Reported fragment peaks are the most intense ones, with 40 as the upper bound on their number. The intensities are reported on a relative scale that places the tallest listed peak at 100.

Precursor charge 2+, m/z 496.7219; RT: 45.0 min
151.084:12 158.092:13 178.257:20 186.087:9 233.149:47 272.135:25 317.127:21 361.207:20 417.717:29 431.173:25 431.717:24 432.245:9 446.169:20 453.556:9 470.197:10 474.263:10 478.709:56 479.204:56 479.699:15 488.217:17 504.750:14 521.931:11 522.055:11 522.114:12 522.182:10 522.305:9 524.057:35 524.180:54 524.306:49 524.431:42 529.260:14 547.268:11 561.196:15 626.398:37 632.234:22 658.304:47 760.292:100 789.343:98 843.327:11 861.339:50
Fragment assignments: 158.092 is a2, 186.087 is b2, 233.149 is y2, 317.127 is b3, 361.207 is y3, 432.245 is y4, 446.169 is b4, 529.260 is y5-H2O, 547.268 is y5, 561.196 is b5, 632.234 is b6, 658.304 is y6-H2O, 760.292 is b7, 789.343 is y7-H2O, 843.327 is b8-H2O, 861.339 is b8
Matches:
1) NAMEDAQTL (confidence 99%)
Chemical formula: C39H65N11O17S; Monoisotopic mass: 991.4281 Da; Intensity explained: 46%; Backbone bonds with an ion: 7 of 8; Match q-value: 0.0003; Protein match: Annexin A4 (ANXA4, P09525); Location: 15-23; Protein's organism: Homo sapiens; Precursor neutral mass: 991.429 Da

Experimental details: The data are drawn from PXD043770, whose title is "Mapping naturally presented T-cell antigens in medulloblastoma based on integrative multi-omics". The specimen is from Homo sapiens. Recorded for this sample: material: brain tumor tissue; clinical group: medulloblastoma; extract: HLA class I immunoprecipitation (W6/32). No protease was added before measurement. Spectra were acquired by CID fragmentation; the instrument was Orbitrap Fusion Lumos.